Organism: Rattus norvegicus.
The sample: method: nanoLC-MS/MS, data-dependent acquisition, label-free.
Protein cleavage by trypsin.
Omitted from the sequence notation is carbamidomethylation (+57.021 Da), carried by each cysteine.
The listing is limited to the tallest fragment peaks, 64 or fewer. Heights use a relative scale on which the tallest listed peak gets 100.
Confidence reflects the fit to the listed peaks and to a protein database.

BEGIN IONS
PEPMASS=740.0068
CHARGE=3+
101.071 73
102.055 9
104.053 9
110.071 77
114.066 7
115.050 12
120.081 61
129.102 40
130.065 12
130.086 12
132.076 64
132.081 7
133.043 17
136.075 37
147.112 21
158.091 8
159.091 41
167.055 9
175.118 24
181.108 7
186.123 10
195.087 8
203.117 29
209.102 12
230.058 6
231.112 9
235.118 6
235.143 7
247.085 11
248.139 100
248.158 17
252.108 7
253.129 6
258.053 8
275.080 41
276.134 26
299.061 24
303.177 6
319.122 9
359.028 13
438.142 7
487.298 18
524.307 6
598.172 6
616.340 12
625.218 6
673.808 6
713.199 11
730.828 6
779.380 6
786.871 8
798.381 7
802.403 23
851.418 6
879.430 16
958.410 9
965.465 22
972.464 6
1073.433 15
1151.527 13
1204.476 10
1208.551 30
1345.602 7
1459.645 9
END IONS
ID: NCWGKIGGHGGEYGEEALQR
Confidence: secure
Molecular formula: C94H140N30O31S | Precursor mass error: -1.6 ppm | Intensity explained: 45% | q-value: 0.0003 | Order not shown by the fragments: N1-C2, G4-K5, G11-E12, G14-E15, A17-L18
Identified fragments: y1 = 175.118; y2 = 303.177; y4 = 487.298; y5 = 616.340; y7 = 802.403; y8 = 965.465; y10 = 1151.527; y11 = 1208.551; y12 = 1345.602; y14 = 1459.645; y15²⁺ = 786.871; y17²⁺ = 879.430; y18²⁺ = 972.464; b2 = 275.080; y1-NH3 = 158.091; b2-NH3 = 258.053; a2 = 247.085; int. GGH = 252.108; imm. Q = 101.071; imm. E = 102.055; imm. H = 110.071; imm. C(cam) = 133.043; imm. Y = 136.075; imm. W = 159.091